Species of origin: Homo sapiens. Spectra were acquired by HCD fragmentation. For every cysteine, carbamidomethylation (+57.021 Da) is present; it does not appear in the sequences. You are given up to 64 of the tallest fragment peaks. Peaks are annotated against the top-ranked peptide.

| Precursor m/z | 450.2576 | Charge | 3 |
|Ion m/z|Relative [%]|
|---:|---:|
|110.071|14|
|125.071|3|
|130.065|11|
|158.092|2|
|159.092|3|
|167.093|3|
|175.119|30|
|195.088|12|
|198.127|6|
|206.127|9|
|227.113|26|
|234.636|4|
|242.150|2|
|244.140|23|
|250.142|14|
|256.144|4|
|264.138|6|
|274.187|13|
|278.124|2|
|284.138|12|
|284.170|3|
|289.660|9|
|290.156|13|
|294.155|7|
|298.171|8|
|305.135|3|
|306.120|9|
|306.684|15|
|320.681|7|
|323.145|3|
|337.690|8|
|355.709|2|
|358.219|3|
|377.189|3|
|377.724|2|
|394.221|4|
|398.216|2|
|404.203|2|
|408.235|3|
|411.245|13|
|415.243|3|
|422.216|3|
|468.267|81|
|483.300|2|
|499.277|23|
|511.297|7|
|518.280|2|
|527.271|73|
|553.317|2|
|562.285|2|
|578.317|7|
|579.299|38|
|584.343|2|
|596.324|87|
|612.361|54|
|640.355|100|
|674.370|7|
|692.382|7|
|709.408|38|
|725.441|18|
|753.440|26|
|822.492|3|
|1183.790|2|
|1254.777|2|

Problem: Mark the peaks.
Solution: 175.119 (y1) | 274.187 (y2) | 411.245 (y3) | 206.127 (y3++) | 468.267 (y4) | 234.636 (y4++) | 596.324 (y5) | 709.408 (y6) | 822.492 (y7) | 553.317 (y9++) | 244.140 (b2) | 527.271 (b4) | 264.138 (b4++) | 640.355 (b5) | 320.681 (b5++) | 753.440 (b6) | 158.092 (y1-NH3) | 394.221 (y3-NH3) | 579.299 (y5-NH3) | 290.156 (y5-NH3++) | 692.382 (y6-NH3) | 227.113 (b2-NH3) | 499.277 (a4) | 612.361 (a5) | 725.441 (a6) | 167.093 (GH-CO internal) | 195.088 (GH internal) | 242.150 (LQ internal) | 256.144 (PW-CO internal) | 284.138 (PW internal) | 294.155 (GHV internal) | 323.145 (QGH internal) | 422.216 (QGHV internal) | 110.071 (imm H) | 159.092 (imm W)

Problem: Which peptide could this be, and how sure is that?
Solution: SRPWLLQGHVR, firm

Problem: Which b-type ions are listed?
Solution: b2, b4, b5 and b6.

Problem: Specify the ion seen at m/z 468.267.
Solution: m/z 468.267: y4, the last 4 residues (GHVR), charge 1+.

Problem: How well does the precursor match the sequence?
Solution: The calculated m/z equals 450.2581; accordingly, the error equals -1.0 ppm.